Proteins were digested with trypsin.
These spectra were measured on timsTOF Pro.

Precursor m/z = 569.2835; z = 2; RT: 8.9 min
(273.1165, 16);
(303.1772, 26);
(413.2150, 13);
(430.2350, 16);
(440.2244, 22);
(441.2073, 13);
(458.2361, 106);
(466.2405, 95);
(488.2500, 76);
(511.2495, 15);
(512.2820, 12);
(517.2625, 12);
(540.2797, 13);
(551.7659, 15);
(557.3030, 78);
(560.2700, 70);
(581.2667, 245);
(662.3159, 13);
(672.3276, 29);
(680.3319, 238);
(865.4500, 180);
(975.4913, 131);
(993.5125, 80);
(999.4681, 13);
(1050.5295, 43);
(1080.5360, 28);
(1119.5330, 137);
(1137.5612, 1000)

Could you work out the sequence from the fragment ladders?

Precursor record: m/z 569.2835 | charge 2+ | neutral mass 1136.552 Da.

y ladder, read from the C-terminal end, beginning with water plus a proton (19.018):
y2 303.1772: +284.1594 = possibly Q + R
y3 466.2405: +163.0633 = Y
y4 581.2667: +115.0262 = D
y5 680.3319: +99.0652 = V
y6 865.4500: +185.1181 = K(+57.02)
y7 993.5125: +128.0625 = Q
y8 1050.5295: +57.0170 = G
Going from the last y ion to the whole peptide (MH+): 87.03 = S

The b-ion series, read from the N-terminus, with a start of 1.007 (one proton):
b? 273.1165: +272.1092 = a gap (residues unknown)
b? 458.2361: +185.1196 = K(+57.02)
b? 557.3030: +99.0669 = V
b? 672.3276: +115.0246 = D
Last b -> MH+ - H2O (whole peptide): 447.22 = a gap (residues unknown)

Reading, N- to C-terminus: SGQK[Carbamidomethyl]VDY{284.1594} (unresolved stretches are given as masses).

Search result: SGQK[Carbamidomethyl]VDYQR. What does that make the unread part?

- QR: calculated 284.160, observed 284.1594
The peptide's calculated mass is 1136.557 Da.

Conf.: 90%
Assignments:
1137.5612 → parent
581.2667 → y4
680.3319 → y5
865.4500 → y6
975.4913 → y7-H2O
458.2361 → b4
466.2405 → y3
993.5125 → y7
557.3030 → b5
488.2500 → y7-H2O++
1050.5295 → y8
672.3276 → b6
303.1772 → y2
440.2244 → b4-H2O
273.1165 → b3
540.2797 → b5-NH3
441.2073 → b4-NH3